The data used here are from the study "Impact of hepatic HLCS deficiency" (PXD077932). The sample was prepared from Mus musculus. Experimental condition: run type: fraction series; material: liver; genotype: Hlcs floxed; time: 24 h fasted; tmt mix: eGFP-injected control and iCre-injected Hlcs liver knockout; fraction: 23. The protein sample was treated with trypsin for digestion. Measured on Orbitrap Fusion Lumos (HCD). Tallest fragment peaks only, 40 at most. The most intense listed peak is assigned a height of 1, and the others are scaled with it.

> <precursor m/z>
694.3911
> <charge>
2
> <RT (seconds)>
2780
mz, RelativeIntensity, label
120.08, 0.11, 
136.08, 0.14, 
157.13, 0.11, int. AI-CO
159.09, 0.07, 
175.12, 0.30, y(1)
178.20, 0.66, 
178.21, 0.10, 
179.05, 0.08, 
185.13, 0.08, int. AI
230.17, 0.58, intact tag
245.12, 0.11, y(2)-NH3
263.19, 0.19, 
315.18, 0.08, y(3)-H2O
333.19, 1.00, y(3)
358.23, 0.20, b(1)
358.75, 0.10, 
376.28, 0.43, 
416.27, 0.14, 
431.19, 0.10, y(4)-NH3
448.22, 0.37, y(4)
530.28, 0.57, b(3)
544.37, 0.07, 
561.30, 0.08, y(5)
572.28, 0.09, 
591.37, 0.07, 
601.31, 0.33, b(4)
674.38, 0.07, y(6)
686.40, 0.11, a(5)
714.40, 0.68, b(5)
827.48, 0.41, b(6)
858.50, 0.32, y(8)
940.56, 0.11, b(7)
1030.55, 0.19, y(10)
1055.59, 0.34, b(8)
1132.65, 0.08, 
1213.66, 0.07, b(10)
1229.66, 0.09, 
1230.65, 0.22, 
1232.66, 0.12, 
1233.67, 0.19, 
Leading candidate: (+229.16)-QGDAIIIN(+0.98)ASR
Confidence in the match: firm
Could also be: n/a
Molecular formula: C56[13C]4H103N16[15N]O20
Calculated mass: 1386.7670 Da
Intensity explained: 68%
Backbone bonds with an ion: 8 of 10
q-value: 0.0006
Protein: Probable imidazolonepropionase (Amdhd1, Q9DBA8)
Residues: 388-398
Order not shown by the fragments: G2-D3, A9-S10